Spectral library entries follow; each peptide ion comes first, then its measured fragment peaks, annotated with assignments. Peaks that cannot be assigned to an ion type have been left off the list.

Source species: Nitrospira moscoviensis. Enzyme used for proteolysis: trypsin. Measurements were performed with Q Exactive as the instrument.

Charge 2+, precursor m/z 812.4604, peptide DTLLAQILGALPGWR
175.1178=53 <y1>
199.0703=20 <b2-H2O>
200.1025=21 <AQ internal>
217.0813=23 <b2>
227.1729=16 <LL internal>
242.1508=17 <QI internal>
312.1531=93 <b3-H2O>
313.1868=14 <LAQ internal>
330.1644=50 <b3>
498.2455=48 <y4-NH3>
514.2849=28 <b5>
515.2709=83 <y4>
628.3588=28 <y5>
756.4092=95 <y7>
869.4869=100 <y8>
982.5753=42 <y9>
1110.6399=24 <y10>
1181.6758=50 <y11>
Confidence: 99%

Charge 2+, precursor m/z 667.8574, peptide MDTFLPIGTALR
104.0527=13 <Imm-M>
120.0803=17 <Imm-F>
175.1185=14 <y1>
183.1482=10 <LP-CO internal>
211.1430=6 <LP internal>
221.1278=10 <TF-CO internal>
233.1630=4 <FL-CO internal>
247.0740=14 <b2>
249.1226=8 <TF internal>
261.1588=4 <FL internal>
271.1772=3 <y2-NH3>
330.1103=18 <b3-H2O>
346.1370=7 <DTF-H2O internal>
348.1203=22 <b3>
364.1489=4 <DTF internal>
477.1747=7 <b4-H2O>
500.2848=3 <y5-NH3>
517.3031=9 <y5>
630.3953=3 <y6>
709.4314=5 <y7-H2O>
710.4144=4 <y7-NH3>
727.4423=100 <y7>
840.5210=14 <y8>
1088.6245=3 <y10>
Confidence: 99%